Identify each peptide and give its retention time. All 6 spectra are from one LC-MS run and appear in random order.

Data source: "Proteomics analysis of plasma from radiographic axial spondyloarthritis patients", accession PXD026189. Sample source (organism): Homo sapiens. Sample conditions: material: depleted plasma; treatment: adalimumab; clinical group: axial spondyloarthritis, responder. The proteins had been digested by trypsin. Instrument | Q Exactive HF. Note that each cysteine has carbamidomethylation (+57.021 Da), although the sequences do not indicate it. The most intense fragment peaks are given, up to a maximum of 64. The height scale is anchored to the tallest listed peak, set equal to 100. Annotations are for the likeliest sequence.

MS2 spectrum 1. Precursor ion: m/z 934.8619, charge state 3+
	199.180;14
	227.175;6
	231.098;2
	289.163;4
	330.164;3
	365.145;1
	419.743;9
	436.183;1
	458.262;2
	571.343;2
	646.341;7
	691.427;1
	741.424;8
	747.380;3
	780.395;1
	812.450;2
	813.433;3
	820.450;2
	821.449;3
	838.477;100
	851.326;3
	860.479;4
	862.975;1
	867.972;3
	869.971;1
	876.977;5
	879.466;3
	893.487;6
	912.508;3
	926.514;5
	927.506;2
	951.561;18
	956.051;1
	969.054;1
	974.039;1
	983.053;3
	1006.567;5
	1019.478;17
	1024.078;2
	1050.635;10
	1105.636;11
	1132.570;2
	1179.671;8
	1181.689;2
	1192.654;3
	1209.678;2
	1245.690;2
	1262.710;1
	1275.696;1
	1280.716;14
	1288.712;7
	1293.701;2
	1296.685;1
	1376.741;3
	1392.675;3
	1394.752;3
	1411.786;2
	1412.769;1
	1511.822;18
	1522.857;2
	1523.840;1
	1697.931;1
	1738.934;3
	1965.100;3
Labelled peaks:
289.163 → y2
741.424 → y6
838.477 → y7
419.743 → y7^2
951.561 → y8
1050.635 → y9
1179.671 → y10
1280.716 → y11
1697.931 → y15
1024.078 → y18^2
1288.712 → y24^2
227.175 → b2
893.487 → b9
1006.567 → b10
1105.636 → b11
1192.654 → b12
1293.701 → b13
1394.752 → b14
1522.857 → b15
812.450 → b16^2
876.977 → b17^2
926.514 → b18^2
1965.100 → b19
983.053 → b19^2
821.449 → y7-17
1262.710 → y11-18
1275.696 → b13-18
1376.741 → b14-18
867.972 → b17-18^2
974.039 → b19-18^2
199.180 → a2
231.098 → internal-TE
330.164 → internal-TEV
458.262 → internal-KTEV
Rank 1: LLSGGNTLHLVSTTKTEVIPPLIENR
How sure: almost certain, 99%
Eluted at 68.7 min

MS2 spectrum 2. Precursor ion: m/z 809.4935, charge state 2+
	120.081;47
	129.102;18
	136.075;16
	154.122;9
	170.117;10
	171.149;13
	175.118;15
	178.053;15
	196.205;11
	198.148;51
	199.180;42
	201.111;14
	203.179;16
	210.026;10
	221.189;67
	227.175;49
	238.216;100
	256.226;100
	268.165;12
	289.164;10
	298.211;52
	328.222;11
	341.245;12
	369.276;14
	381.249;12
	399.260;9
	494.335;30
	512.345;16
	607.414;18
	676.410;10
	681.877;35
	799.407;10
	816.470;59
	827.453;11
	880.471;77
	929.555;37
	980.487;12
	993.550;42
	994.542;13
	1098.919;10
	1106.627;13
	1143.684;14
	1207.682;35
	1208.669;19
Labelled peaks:
175.118 → y1
676.410 → y6
880.471 → y8
993.550 → y9
1106.627 → y10
1207.682 → y11
227.175 → b2
298.211 → b3
512.345 → b5
816.470 → y8-64
929.555 → y9-64
1143.684 → y11-64
494.335 → b5-18
607.414 → b6-18
199.180 → a2
328.222 → internal-LTL
399.260 → internal-IALT
120.081 → Imm-F
Rank 1: LIALTLLGM(+15.99)GLALFR
How sure: almost certain, 99%
Eluted at 90.5 min

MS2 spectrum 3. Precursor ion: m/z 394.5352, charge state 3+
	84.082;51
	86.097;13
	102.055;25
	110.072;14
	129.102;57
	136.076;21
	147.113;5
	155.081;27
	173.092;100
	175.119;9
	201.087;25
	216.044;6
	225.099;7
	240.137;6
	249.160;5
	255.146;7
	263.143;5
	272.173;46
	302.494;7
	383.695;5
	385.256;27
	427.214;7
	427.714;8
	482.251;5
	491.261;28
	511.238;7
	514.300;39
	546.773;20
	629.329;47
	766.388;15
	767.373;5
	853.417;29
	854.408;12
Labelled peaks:
175.119 → y1
272.173 → y2
385.256 → y3
514.300 → y4
629.329 → y5
766.388 → y6
383.695 → y6^2
853.417 → y7
427.214 → y7^2
491.261 → y8^2
201.087 → b2
255.146 → y2-17
482.251 → y8-18^2
546.773 → y9-18^2
173.092 → a2
225.099 → internal-SH
84.082 → Imm-K-17
86.097 → Imm-L/I
102.055 → Imm-E
110.072 → Imm-H
Rank 1: AEKSHDELPR
How sure: almost certain, 99%
Eluted at 8.2 min

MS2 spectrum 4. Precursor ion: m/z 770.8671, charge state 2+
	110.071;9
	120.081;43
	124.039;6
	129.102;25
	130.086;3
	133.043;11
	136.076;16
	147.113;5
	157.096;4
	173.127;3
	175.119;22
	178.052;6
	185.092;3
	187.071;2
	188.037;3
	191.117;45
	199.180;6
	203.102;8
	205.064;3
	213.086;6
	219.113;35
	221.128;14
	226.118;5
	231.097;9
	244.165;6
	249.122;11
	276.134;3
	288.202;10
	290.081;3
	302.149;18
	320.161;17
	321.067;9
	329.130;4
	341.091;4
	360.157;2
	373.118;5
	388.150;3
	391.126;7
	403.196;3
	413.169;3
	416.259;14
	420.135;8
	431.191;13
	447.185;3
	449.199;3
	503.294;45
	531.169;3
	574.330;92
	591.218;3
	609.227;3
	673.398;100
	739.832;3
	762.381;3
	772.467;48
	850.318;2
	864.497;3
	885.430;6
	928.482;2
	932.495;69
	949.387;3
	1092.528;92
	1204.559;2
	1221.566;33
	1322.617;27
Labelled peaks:
175.119 → y1
288.202 → y2
416.259 → y3
503.294 → y4
574.330 → y5
673.398 → y6
772.467 → y7
932.495 → y8
1092.528 → y9
1221.566 → y10
1322.617 → y11
219.113 → b2
320.161 → b3
449.199 → b4
609.227 → b5
302.149 → b3-18
431.191 → b4-18
591.218 → b5-18
850.318 → b7-18
949.387 → b8-18
191.117 → a2
203.102 → internal-TE-28
213.086 → internal-TE-18
221.128 → internal-FT-28
231.097 → internal-TE
249.122 → internal-FT
290.081 → internal-EC
321.067 → internal-CC
373.118 → internal-TEC-18
391.126 → internal-TEC
420.135 → internal-CCV
120.081 → Imm-F
133.043 → Imm-C(cam)
Rank 1: AFTECCVVASQLR
How sure: almost certain, 99%
Eluted at 52.1 min

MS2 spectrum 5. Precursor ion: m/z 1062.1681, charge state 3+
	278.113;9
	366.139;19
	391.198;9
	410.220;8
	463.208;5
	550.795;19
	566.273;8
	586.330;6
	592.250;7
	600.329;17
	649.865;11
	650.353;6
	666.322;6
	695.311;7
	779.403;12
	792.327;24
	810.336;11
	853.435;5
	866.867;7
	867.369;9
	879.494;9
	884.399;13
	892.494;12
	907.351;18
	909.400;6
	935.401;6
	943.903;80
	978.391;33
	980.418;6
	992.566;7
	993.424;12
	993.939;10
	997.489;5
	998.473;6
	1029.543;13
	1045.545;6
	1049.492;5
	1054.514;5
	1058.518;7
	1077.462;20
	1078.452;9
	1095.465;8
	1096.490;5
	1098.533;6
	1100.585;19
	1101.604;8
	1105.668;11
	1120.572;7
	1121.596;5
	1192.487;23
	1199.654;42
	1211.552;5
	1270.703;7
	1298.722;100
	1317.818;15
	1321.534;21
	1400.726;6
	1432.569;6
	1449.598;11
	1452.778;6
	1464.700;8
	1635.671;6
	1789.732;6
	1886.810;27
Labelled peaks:
463.208 → y4
592.250 → y5
792.327 → y7
907.351 → y8
978.391 → y9
1077.462 → y10
1192.487 → y11
1321.534 → y12
1449.598 → y13
1635.671 → y14
866.867 → y15^2
1789.732 → y16
1886.810 → y17
943.903 → y17^2
993.424 → y18^2
666.322 → b6
779.403 → b7
892.494 → b8
1029.543 → b9
1100.585 → b10
550.795 → b10^2
1199.654 → b11
600.329 → b11^2
1298.722 → b12
649.865 → b12^2
1452.778 → b14
1432.569 → y13-17
935.401 → y17-17^2
566.273 → internal-PGPWQ
695.311 → internal-PGPWQE
867.369 → y15^2 isotope
Rank 1: GTELQHLLHAVVPGPWQEDVADAEECAGR
How sure: highly likely, 90%
Eluted at 81.6 min

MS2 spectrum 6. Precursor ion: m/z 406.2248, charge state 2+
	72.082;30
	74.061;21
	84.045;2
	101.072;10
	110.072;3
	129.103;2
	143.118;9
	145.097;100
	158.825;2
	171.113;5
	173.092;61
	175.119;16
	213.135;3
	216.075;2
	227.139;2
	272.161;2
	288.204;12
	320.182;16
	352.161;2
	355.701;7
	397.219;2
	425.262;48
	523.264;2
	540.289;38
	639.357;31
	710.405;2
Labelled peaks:
175.119 → y1
288.204 → y2
425.262 → y3
540.289 → y4
639.357 → y5
320.182 → y5^2
355.701 → y6^2
173.092 → b2
272.161 → b3
523.264 → y4-17
74.061 → a1
145.097 → a2
397.219 → prec-18^2
143.118 → internal-AV-28
171.113 → internal-AV
352.161 → internal-VDH
72.082 → Imm-V
110.072 → Imm-H
Rank 1: TAVDHIR
How sure: almost certain, 99%
Eluted at 11.2 min